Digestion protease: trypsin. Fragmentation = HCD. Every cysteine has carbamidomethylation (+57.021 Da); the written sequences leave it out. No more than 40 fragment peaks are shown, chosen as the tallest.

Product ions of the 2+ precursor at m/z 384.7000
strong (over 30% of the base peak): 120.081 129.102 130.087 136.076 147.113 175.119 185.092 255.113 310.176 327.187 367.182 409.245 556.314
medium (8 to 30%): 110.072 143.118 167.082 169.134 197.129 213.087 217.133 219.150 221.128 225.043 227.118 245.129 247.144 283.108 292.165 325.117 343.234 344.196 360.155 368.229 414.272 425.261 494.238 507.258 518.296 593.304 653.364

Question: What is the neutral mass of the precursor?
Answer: 767.385 Da, where the mass equals 2 times (m/z − 1.00728).

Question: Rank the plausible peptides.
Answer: N[Deamidated]PFVYK
Match confidence: confident, 99%

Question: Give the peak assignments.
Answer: 147.113 y1, 310.176 y2, 409.245 y3, 556.314 y4, 653.364 y5, 327.187 y5 2+, 213.087 b2, 360.155 b3, 129.102 y1-H2O, 130.087 y1-NH3, 292.165 y2-H2O, 185.092 a2, 217.133 int(PF-CO), 219.150 int(FV-CO), 245.129 int(PF), 247.144 int(FV), 344.196 int(PFV), 507.258 int(PFVY), 120.081 imm(F), 136.076 imm(Y)